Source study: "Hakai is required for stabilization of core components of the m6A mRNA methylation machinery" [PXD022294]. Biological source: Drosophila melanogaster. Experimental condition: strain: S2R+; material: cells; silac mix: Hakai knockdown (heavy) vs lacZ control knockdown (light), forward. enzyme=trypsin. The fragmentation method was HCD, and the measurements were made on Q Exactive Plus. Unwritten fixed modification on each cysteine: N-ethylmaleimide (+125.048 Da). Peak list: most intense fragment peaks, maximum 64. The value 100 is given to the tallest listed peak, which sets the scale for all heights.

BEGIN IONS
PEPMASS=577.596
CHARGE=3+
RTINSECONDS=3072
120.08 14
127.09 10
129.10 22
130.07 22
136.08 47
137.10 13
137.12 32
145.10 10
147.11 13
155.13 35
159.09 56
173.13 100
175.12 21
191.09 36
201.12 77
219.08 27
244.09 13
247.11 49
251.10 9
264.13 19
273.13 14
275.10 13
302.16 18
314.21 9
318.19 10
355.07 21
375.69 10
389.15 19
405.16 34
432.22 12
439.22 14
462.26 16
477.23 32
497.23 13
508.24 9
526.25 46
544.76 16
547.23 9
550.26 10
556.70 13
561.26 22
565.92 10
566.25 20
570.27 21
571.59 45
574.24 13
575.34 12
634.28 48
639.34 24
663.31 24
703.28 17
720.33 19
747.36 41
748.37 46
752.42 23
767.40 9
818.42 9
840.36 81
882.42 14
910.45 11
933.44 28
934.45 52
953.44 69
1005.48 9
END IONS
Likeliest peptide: QYNWEQDQISHM[Oxidation]K[Label:13C(6)15N(2)]
How sure: very strong, 99%
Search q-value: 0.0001
Stretches of unproven order: Q1-Y2, E5-Q6
Identified fragments: y1 (155.13) | y2 (302.16) | y3 (439.22) | y4 (526.25) | y5 (639.34) | y6 (767.40) | y7 (882.42) | y9(2+) (570.27) | y10(2+) (663.31) | y11(2+) (720.33) | y1-H2O (137.12) | y4-CH4SO (462.26) | y4-H2O (508.24) | y5-CH4SO (575.34) | y6-NH3(2+) (375.69) | y7-CH4SO (818.42) | y8-NH3(2+) (497.23) | y9-H2O(2+) (561.26) | b2-NH3 (275.10) | b3-NH3 (389.15) | b4-H2O (574.24) | b5-H2O (703.28) | a2 (264.13) | precursor-H2O(3+) (571.59) | Imm-Y (136.08) | Imm-W (159.09)